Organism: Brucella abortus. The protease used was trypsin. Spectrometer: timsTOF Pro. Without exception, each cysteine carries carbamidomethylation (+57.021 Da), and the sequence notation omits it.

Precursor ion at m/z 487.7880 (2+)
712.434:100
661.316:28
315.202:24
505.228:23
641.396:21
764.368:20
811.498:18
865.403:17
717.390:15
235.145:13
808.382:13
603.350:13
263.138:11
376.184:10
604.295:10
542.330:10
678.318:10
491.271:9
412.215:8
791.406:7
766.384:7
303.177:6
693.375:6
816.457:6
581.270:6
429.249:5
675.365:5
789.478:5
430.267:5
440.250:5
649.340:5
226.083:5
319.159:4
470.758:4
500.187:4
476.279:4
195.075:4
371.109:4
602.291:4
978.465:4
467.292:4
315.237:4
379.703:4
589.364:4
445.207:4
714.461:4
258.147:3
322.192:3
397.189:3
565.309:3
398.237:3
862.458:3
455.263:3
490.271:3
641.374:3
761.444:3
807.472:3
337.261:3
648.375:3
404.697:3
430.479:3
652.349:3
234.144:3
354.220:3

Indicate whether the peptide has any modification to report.
No.

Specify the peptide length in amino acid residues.
Length: 9 residues.

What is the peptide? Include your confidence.
YVAVLNPAK [0.99]

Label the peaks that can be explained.
315.202 y3 | 429.249 y4 | 542.330 y5 | 641.396 y6 | 712.434 y7 | 811.498 y8 | 263.138 b2 | 412.215 y4-NH3 | 235.145 a2 | 398.237 internal-AVLN